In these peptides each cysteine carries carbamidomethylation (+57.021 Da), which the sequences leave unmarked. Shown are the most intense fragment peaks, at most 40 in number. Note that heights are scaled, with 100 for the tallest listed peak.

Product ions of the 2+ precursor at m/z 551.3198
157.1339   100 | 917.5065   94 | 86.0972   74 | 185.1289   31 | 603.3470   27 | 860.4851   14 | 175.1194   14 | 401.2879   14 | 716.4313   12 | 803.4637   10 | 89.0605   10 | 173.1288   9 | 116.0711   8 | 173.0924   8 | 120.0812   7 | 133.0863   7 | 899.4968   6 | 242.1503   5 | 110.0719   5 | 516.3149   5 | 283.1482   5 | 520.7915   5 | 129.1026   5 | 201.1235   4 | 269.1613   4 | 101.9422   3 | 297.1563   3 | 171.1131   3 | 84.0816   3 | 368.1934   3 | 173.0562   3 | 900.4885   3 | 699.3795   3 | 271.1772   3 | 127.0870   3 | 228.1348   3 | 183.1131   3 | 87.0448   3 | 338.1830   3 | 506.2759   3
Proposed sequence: ALGGSISDLLR
Estimated confidence: almost certain, 99%
Monoisotopic mass: 1100.6190 Da; Share of listed intensity explained: 83%; Bond coverage: 8 of 10; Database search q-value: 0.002; Source protein: Probable cytosol aminopeptidase (pepA, A0A0S4KS88); Position in protein: 42-52; Taxon: Candidatus Nitrospira; Neutral mass: 1100.625 Da; Order not shown by the fragments: A1-L2
Peak annotations:
immonium L/I: 86.0972
a2: 157.1339
int(LG): 171.1131
int(SI-CO): 173.1288
y1: 175.1194
int(SI-H2O): 183.1131
b2: 185.1289
int(SI): 201.1235
int(LGG): 228.1348
b3: 242.1503
y2-NH3: 271.1772
b5-H2O: 368.1934
y3: 401.2879
y4: 516.3149
y5: 603.3470
y6: 716.4313
y7: 803.4637
y8: 860.4851
y9-H2O: 899.4968
y9-NH3: 900.4885
y9: 917.5065

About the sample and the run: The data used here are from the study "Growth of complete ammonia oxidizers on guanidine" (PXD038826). The sample was sourced from Candidatus Nitrospira inopinata. Proteolysis: trypsin. The instrument in this experiment was Q Exactive HF; ions were fragmented by HCD.